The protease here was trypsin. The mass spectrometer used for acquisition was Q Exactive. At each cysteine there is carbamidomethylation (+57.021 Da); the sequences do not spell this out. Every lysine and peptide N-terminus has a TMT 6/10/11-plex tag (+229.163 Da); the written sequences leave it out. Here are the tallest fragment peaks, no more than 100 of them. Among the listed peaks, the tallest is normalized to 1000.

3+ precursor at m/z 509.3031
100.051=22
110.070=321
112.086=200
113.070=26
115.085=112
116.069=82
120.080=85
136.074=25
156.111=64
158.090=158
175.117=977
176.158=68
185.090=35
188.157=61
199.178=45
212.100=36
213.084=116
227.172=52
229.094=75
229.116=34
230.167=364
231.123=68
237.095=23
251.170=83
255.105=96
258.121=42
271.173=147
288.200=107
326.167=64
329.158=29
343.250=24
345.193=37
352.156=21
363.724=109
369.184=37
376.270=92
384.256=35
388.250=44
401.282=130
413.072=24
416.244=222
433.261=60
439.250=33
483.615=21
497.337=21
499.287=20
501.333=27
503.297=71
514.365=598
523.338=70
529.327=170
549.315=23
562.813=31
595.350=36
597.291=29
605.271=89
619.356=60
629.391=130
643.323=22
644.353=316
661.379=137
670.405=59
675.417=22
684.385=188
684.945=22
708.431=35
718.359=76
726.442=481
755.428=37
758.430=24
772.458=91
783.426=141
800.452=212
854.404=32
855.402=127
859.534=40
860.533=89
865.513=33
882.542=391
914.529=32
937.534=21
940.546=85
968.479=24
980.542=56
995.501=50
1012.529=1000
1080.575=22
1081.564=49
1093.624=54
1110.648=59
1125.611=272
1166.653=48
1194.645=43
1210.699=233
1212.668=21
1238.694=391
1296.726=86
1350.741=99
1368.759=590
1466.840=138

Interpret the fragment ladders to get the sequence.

The neutral mass calculated from the precursor m/z 509.3031 and charge 3+ is 1524.887 Da.

From the C-terminus, the y series, with water plus one proton (19.018) as its origin:
y1 175.117: +156.099 = R
y2 288.200: +113.083 = L/I
y3 401.282: +113.082 = L/I
y4 514.365: +113.083 = L/I
y5 629.391: +115.026 = D
y6 726.442: +97.051 = P
y7 882.542: +156.100 = R
y9 1110.648: +228.106 = possibly D + L/I, or E + V, or M + P
Gap from the last y ion to MH+: 415.25 = W with the terminal +229.16

b series read N-terminus first; origin at a proton (1.007):
b1 416.244: +415.237 = W with the terminal +229.16
b2 529.327: +113.083 = L/I
b3 644.353: +115.026 = D
b4 800.452: +156.099 = R
b6 1012.529: +212.077 = possibly D + P
b7 1125.611: +113.082 = L/I
b8 1238.694: +113.083 = L/I
End of the b ladder to MH+ - H2O: 269.19 = possibly L/I + R

The peptide assignment is WIDRPDLLIR, for which the calculated mass is 1524.898 Da. The mass differences alone cannot distinguish L from I.

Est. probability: 99%
Fragment matches: 112.086 (immonium R-NH3), 158.090 (y(1)-NH3), 175.117 (y(1)), 185.090 (int. PD-CO), 199.178 (int. LL-CO), 213.084 (int. PD), 227.172 (int. LL), 229.116 (int. ID), 230.167 (whole tag), 271.173 (y(2)-NH3), 288.200 (y(2)), 326.167 (int. PDL), 363.724 (y(6) 2+), 369.184 (int. DRP), 384.256 (y(3)-NH3), 388.250 (a(1)), 401.282 (y(3)), 416.244 (b(1)), 433.261 (y(7)-NH3 2+), 439.250 (int. PDLL), 497.337 (y(4)-NH3), 499.287 (y(8) 2+), 501.333 (a(2)), 503.297 (prec-H2O 3+), 514.365 (y(4)), 529.327 (b(2)), 629.391 (y(5)), 644.353 (b(3)), 708.431 (y(6)-H2O), 726.442 (y(6)), 772.458 (a(4)), 783.426 (b(4)-NH3), 800.452 (b(4)), 865.513 (y(7)-NH3), 882.542 (y(7)), 980.542 (y(8)-NH3), 995.501 (b(6)-NH3), 1012.529 (b(6)), 1093.624 (y(9)-NH3), 1110.648 (y(9)), 1125.611 (b(7)), 1210.699 (a(8)), 1238.694 (b(8))